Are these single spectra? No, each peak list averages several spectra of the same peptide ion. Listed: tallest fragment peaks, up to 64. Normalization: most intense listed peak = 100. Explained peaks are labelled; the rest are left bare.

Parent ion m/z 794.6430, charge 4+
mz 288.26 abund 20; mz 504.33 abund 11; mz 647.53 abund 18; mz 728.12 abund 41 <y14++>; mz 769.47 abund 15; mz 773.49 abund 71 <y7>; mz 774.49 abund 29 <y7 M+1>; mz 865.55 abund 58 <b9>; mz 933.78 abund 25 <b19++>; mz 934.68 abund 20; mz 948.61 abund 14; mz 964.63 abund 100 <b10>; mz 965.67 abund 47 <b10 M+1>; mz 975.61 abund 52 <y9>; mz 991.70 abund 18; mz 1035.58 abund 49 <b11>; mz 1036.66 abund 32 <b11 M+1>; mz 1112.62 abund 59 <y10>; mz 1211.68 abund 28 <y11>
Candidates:
1. TVGVHLNSGVAEQENVSGSVVHSDPVTEAEK (0.90)
PTMs: none
Intensity explained: 84%
Bond coverage: 9 of 30
Order not fixed by the main ion series: T1-G9, E12-S17, G18-S19, S23-D24, P25-K31

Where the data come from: The material is from Zea mays. The spectra were recorded with HCD fragmentation. Low-resolution MS/MS; allow 0.5 m/z on fragment masses.